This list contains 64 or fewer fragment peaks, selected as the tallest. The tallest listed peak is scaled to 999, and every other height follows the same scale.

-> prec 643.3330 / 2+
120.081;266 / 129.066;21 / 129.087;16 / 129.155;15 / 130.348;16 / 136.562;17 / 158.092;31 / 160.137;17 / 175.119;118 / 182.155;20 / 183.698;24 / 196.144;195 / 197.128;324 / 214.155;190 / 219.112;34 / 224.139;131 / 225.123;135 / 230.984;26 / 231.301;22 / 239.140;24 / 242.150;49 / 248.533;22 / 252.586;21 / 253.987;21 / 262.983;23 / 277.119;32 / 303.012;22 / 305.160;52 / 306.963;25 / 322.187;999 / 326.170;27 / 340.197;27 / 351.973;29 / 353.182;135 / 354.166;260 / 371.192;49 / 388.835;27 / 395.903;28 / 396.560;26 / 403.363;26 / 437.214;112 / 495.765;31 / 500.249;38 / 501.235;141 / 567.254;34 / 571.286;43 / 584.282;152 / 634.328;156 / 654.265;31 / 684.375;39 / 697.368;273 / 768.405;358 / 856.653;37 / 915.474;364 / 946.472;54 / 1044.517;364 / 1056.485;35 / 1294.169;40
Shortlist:
  QLEFALFDFR, firm, 99%
Modifications: none | Precursor mass error: +0.9 ppm | Explained intensity: 79% | Bond coverage: 8 of 9 | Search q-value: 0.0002 | Species: Candidatus Thiodictyon | Precursor neutral mass: 1284.651 Da
Ions assigned: y1 at 175.119 | y2 at 322.187 | y3 at 437.214 | y4 at 584.282 | y5 at 697.368 | y6 at 768.405 | y7 at 915.474 | y8 at 1044.517 | b2 at 242.150 | b3 at 371.192 | y1-NH3 at 158.092 | y2-NH3 at 305.160 | y4-NH3 at 567.254 | b2-H2O at 224.139 | b2-NH3 at 225.123 | b3-H2O at 353.182 | b3-NH3 at 354.166 | b4-H2O at 500.249 | b4-NH3 at 501.235 | b5-H2O at 571.286 | b6-H2O at 684.375 | b8-H2O at 946.472 | a2 at 214.155 | prec-H2O 2+ at 634.328 | internal FA at 219.112 | internal EF at 277.119 | F immonium at 120.081

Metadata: Sample from Candidatus Thiodictyon syntrophicum str. Cad16. Recorded for this sample: strain: Cad16T; genome: GCA_002813775.1; material: cells from in situ dialysis bag culture; medium: autotrophic Pfennig's medium II; setting: Lake Cadagno chemocline, in situ. The proteins underwent trypsin digestion. Data were collected with HCD fragmentation on Q Exactive.